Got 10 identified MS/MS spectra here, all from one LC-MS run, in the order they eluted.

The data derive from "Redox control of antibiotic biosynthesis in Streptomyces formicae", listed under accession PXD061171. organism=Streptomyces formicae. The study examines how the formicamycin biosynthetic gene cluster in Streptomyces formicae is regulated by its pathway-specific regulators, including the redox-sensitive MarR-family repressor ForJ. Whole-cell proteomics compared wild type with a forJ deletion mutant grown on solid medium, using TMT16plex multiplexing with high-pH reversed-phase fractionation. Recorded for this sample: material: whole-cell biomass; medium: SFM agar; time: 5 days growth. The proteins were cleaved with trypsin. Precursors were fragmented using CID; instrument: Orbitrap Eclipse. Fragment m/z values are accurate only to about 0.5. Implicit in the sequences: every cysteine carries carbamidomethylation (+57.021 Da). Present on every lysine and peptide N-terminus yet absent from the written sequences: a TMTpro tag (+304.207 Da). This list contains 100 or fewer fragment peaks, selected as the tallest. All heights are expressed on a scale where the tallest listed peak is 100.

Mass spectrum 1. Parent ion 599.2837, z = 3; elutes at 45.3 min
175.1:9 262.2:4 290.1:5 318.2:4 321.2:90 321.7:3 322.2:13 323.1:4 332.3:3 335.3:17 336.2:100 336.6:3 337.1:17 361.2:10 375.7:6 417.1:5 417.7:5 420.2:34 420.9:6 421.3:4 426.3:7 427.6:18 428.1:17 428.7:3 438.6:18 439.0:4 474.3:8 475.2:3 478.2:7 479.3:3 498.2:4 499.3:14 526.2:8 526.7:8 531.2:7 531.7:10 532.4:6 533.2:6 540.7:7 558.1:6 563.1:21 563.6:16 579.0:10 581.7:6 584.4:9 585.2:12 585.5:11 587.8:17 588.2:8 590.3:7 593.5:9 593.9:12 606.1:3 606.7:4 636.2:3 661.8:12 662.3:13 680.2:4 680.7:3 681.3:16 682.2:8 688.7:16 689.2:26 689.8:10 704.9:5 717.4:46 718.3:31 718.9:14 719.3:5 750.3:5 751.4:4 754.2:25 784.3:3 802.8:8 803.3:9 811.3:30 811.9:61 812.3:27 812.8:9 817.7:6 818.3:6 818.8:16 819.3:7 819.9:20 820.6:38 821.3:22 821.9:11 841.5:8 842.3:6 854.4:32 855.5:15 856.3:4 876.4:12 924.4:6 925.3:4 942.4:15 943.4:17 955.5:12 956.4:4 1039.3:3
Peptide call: DFNCTHDQLADR (99%)
What each peak is:
* 175.1 = y1
* 290.1 = y2
* 361.2 = y3
* 420.2 = b1
* 427.6 = y7(2+)
* 474.3 = y4
* 475.2 = y4+i
* 478.2 = y8(2+)
* 584.4 = y5-18
* 585.2 = y5-17
* 593.5 = prec-18(3+)
* 662.3 = b8(2+)
* 681.3 = b3
* 682.2 = b3+i
* 689.2 = y11(2+)
* 717.4 = y6
* 754.2 = b10(2+)
* 811.9 = b11(2+)
* 841.5 = b4
* 854.4 = y7
* 855.5 = y7+i
* 924.4 = b5-18
* 942.4 = b5
* 955.5 = y8
* 956.4 = y8+i

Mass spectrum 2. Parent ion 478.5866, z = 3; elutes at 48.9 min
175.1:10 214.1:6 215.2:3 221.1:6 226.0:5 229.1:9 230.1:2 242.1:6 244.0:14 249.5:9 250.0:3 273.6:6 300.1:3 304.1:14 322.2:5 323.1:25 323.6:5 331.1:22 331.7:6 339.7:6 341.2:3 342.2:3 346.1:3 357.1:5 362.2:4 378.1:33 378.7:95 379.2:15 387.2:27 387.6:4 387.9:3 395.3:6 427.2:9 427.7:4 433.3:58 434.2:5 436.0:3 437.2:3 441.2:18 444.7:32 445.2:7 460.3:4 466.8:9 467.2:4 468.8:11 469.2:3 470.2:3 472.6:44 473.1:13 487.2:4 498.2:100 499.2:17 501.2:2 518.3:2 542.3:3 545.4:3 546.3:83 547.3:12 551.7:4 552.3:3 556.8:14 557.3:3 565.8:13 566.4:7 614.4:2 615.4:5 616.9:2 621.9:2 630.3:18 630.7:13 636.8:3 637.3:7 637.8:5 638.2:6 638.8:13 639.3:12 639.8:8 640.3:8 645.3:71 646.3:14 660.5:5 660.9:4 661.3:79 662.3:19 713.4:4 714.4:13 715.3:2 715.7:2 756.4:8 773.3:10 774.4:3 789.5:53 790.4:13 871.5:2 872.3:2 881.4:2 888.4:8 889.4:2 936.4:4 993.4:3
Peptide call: GAIDQFGHER (99%)
What each peak is:
* 175.1 = y1
* 304.1 = y2
* 323.1 = y5(2+)
* 362.2 = b1
* 387.2 = y6(2+)
* 433.3 = b2
* 434.2 = b2+i
* 441.2 = y3
* 444.7 = y7(2+)
* 468.8 = b6(2+)
* 472.6 = prec-18(3+)
* 498.2 = y4
* 499.2 = y4+i
* 501.2 = y8(2+)
* 518.3 = a3
* 546.3 = b3
* 547.3 = b3+i
* 556.8 = b8-18(2+)
* 565.8 = b8(2+)
* 630.3 = b9(2+)
* 645.3 = y5
* 646.3 = y5+i
* 661.3 = b4
* 662.3 = b4+i
* 756.4 = y6-17
* 773.3 = y6
* 774.4 = y6+i
* 789.5 = b5
* 790.4 = b5+i
* 888.4 = y7
* 889.4 = y7+i
* 936.4 = b6
* 993.4 = b7

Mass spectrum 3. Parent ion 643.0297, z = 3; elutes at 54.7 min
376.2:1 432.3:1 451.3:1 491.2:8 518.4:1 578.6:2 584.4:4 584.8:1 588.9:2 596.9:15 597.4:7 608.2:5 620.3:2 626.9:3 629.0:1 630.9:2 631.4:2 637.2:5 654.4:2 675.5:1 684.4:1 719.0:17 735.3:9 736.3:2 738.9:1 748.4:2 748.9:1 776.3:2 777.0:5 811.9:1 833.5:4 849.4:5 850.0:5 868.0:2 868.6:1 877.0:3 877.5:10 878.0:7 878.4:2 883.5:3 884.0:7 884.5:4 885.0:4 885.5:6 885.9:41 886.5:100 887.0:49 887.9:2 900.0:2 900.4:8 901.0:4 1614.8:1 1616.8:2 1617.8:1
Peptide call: ADEDKLSQGLSR (99%)
What each peak is:
* 491.2 = b2
* 584.4 = b5(2+)
* 596.9 = y8(2+)
* 637.2 = prec-18(3+)
* 654.4 = y9(2+)
* 719.0 = y10(2+)
* 735.3 = b4
* 736.3 = b4+i
* 748.4 = b8(2+)
* 833.5 = b10(2+)
* 877.5 = b11(2+)

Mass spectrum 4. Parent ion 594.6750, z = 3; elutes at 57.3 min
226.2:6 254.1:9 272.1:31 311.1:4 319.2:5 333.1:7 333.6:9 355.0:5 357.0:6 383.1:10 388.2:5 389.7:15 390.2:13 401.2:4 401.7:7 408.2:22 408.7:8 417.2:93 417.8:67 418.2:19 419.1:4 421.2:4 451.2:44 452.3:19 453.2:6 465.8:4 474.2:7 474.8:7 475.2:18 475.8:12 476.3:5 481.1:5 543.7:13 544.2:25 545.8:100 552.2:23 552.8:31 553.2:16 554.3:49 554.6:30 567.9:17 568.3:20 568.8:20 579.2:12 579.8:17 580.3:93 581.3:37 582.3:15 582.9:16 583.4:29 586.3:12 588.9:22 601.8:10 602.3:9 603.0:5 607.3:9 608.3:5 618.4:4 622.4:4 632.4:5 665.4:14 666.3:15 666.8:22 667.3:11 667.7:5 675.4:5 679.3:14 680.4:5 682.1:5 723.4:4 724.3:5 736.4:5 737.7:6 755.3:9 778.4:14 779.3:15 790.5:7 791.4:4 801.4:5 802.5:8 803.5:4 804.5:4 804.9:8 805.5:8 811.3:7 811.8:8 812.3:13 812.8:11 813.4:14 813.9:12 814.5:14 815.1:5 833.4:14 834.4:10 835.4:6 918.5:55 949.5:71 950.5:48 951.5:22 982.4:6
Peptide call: M[Oxidation]NVIGNPGVEK (99%)
What each peak is:
* 417.2 = y5(2+)
* 451.2 = y1
* 474.2 = y6(2+)
* 475.2 = b6(2+)
* 552.8 = b8(2+)
* 580.3 = y2
* 581.3 = y2+i
* 588.9 = prec-18(3+)
* 601.8 = b9(2+)
* 665.4 = b3
* 666.3 = b10(2+) or y10(2+)
* 679.3 = y3
* 680.4 = y3+i
* 736.4 = y4
* 778.4 = b4
* 833.4 = y5
* 949.5 = b6
* 950.5 = b6+i

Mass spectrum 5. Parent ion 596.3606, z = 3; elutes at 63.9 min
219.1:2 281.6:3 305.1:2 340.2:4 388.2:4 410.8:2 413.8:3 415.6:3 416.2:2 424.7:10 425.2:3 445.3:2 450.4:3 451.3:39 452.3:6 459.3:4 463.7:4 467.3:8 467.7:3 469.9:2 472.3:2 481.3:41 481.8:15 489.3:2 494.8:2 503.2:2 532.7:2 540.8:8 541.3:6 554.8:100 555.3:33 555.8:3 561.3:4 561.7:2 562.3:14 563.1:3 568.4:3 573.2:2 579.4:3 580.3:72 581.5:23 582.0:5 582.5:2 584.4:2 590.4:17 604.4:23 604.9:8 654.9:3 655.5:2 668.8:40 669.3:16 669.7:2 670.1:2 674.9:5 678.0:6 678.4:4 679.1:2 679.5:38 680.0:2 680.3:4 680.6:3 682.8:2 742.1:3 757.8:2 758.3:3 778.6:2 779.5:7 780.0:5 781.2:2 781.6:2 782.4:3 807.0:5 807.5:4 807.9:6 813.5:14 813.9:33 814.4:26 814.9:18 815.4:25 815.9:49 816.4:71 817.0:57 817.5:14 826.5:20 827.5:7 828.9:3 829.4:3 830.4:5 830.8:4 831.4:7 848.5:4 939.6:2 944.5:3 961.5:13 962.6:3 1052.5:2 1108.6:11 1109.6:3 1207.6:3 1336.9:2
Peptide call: RGTGATLFVEK (99%)
What each peak is:
* 340.2 = y3(2+)
* 424.7 = b6(2+)
* 451.3 = y1
* 452.3 = y1+i
* 481.3 = b7(2+)
* 554.8 = b8(2+)
* 562.3 = y2-18
* 580.3 = y2
* 581.5 = y2+i
* 590.4 = prec-18(3+)
* 604.4 = b9(2+)
* 668.8 = b10(2+)
* 679.5 = y3
* 826.5 = y4
* 827.5 = y4+i
* 830.4 = b6-18
* 831.4 = b6-17
* 848.5 = b6
* 939.6 = y5
* 961.5 = b7
* 962.6 = b7+i
* 1108.6 = b8
* 1109.6 = b8+i
* 1207.6 = b9
* 1336.9 = b10

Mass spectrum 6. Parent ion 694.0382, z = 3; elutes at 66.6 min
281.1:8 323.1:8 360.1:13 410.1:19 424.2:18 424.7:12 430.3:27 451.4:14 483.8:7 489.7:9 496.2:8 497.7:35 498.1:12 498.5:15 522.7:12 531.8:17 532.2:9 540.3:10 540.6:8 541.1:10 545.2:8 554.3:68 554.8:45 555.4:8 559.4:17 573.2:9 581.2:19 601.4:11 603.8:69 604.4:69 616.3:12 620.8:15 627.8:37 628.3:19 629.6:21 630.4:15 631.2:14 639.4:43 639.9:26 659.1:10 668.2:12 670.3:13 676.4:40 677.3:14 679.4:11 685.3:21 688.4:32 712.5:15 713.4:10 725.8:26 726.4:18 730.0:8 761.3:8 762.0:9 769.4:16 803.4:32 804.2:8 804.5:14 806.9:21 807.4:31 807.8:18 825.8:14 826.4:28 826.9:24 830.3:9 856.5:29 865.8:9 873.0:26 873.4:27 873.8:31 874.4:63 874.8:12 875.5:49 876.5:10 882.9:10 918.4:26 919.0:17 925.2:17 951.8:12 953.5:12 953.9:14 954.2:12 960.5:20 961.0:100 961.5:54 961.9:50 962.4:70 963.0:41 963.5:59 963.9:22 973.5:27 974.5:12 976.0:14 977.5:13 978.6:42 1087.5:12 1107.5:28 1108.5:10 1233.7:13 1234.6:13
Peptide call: RQEEFLVADEELAAR (99%)
What each peak is:
* 424.2 = b4(2+)
* 430.3 = y4
* 497.7 = b5(2+)
* 554.3 = b6(2+)
* 559.4 = y5
* 603.8 = b7(2+)
* 639.4 = b8(2+)
* 670.3 = y6-18
* 688.4 = y6
* 761.3 = b10(2+)
* 803.4 = y7
* 804.2 = y7+i
* 825.8 = b11(2+)
* 874.4 = y8
* 953.5 = b14(2+)
* 973.5 = y9
* 974.5 = y9+i
* 977.5 = b5-17
* 1107.5 = b6
* 1108.5 = b6+i
* 1233.7 = y11

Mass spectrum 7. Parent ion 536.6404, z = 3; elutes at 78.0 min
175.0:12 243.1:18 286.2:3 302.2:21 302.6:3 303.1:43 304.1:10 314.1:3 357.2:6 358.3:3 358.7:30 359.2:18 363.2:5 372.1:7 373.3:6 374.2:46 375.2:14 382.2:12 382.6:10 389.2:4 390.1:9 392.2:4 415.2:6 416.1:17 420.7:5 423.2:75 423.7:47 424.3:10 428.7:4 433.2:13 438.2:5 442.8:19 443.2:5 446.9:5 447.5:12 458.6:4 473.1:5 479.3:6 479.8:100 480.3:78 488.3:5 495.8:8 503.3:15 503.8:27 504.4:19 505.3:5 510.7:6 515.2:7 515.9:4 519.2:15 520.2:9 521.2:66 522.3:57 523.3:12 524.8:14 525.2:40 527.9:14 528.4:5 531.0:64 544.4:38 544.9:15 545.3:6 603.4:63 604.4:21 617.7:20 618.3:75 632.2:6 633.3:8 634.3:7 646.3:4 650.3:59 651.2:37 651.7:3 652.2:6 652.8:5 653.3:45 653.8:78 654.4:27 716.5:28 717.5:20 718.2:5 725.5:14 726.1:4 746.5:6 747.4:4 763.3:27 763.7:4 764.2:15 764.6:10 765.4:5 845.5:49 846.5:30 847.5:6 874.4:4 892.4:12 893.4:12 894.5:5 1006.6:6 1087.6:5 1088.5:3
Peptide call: QVALELEFAQR (99%)
What each peak is:
* 175.0 = y1
* 303.1 = y2
* 357.2 = y3-17
* 374.2 = y3
* 375.2 = y3+i
* 382.2 = y6(2+)
* 423.2 = b5(2+)
* 433.2 = b1
* 446.9 = y7(2+)
* 479.8 = b6(2+)
* 503.3 = y8(2+) or y4-18
* 504.4 = a2
* 521.2 = y4
* 544.4 = b7(2+)
* 603.4 = b3
* 604.4 = b3+i
* 618.3 = b8(2+)
* 633.3 = y5-17
* 650.3 = y5
* 653.8 = b9(2+)
* 716.5 = b4
* 763.3 = y6
* 845.5 = b5
* 846.5 = b5+i
* 874.4 = y7-18
* 892.4 = y7
* 1087.6 = b7
* 1088.5 = b7+i

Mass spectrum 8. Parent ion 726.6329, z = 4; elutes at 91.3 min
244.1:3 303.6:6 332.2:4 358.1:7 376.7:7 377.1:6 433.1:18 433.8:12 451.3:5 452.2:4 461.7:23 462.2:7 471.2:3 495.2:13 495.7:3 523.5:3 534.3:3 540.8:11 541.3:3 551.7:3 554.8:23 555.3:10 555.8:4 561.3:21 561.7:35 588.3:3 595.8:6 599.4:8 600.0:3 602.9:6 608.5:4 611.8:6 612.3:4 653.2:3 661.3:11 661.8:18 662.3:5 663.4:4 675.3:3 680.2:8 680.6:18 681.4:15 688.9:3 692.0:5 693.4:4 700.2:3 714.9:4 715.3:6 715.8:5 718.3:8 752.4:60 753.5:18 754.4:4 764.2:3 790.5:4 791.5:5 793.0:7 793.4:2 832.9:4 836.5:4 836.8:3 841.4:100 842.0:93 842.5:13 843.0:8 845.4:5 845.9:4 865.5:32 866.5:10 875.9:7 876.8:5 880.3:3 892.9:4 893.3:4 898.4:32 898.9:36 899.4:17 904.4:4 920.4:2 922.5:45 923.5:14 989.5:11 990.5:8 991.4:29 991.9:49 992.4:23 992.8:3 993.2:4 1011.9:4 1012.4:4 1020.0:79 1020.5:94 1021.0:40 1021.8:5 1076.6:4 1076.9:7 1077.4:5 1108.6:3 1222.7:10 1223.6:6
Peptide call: FATGAIGWNPGVNVLLPDGYHTSGR (99%)
What each peak is:
* 461.7 = b7(2+)
* 495.2 = y9(2+) or a2
* 554.8 = b8(2+)
* 561.7 = y16(3+)
* 661.8 = y18(3+)
* 680.6 = y19(3+)
* 681.4 = b4
* 714.9 = y13(2+)
* 718.3 = y20(3+)
* 752.4 = b5
* 753.5 = b5+i
* 793.0 = y15(2+)
* 841.4 = y16(2+)
* 865.5 = b6
* 866.5 = b6+i
* 898.9 = y17(2+)
* 922.5 = b7
* 923.5 = b7+i
* 989.5 = y9
* 990.5 = y9+i
* 991.9 = y18(2+)
* 1020.5 = y19(2+)
* 1076.6 = y20(2+)
* 1108.6 = b8
* 1222.7 = b9
* 1223.6 = b9+i

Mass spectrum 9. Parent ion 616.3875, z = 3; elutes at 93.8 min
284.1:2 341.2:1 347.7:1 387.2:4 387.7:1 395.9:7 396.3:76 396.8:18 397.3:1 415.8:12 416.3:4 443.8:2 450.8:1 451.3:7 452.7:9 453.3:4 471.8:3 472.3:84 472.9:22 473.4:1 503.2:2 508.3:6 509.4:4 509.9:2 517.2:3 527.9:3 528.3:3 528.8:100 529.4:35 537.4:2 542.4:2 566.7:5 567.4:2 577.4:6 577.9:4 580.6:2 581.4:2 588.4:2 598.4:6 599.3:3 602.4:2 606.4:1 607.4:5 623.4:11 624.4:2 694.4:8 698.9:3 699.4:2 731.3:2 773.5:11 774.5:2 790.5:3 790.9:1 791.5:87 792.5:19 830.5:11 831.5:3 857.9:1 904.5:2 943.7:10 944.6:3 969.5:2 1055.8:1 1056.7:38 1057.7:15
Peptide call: VDVLVILPADGK (99%)
What each peak is:
* 396.3 = y5(2+)
* 415.8 = b5(2+)
* 443.8 = y6-18(2+)
* 451.3 = y1
* 452.7 = y6(2+)
* 472.3 = b6(2+)
* 508.3 = y2
* 528.8 = b7(2+)
* 577.4 = b8(2+)
* 623.4 = y3
* 624.4 = y3+i
* 694.4 = y4
* 698.9 = b11(2+)
* 773.5 = y5-18
* 774.5 = y5-18+i
* 791.5 = y5
* 792.5 = y5+i
* 830.5 = b5
* 831.5 = b5+i
* 904.5 = y6
* 943.7 = b6
* 944.6 = b6+i
* 1056.7 = b7
* 1057.7 = b7+i

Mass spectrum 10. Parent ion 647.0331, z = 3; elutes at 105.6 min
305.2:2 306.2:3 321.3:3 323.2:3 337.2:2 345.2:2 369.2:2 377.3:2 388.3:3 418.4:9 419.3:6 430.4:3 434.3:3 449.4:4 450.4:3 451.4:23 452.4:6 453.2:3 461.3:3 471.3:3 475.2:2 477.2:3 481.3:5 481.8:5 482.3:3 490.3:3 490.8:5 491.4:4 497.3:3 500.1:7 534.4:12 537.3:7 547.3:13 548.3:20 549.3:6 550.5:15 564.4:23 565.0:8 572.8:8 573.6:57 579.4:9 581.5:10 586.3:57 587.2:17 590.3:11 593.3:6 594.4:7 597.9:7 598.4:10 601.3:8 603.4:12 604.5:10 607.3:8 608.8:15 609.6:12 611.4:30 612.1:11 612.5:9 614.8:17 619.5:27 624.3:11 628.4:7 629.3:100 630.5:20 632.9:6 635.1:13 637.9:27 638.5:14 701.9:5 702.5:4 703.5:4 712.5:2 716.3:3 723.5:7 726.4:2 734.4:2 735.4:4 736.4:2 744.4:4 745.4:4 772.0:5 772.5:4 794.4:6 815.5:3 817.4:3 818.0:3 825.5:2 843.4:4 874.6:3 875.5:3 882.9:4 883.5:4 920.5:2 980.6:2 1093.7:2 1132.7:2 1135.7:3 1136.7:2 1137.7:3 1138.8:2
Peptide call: LVIPAVTFAVSCAMR (90%)
What each peak is:
* 306.2 = y2
* 377.3 = y3
* 418.4 = b1
* 537.3 = y4
* 564.4 = b8-18(2+)
* 573.6 = b8(2+)
* 608.8 = b9(2+)
* 624.3 = y5
* 723.5 = y6
* 794.4 = y7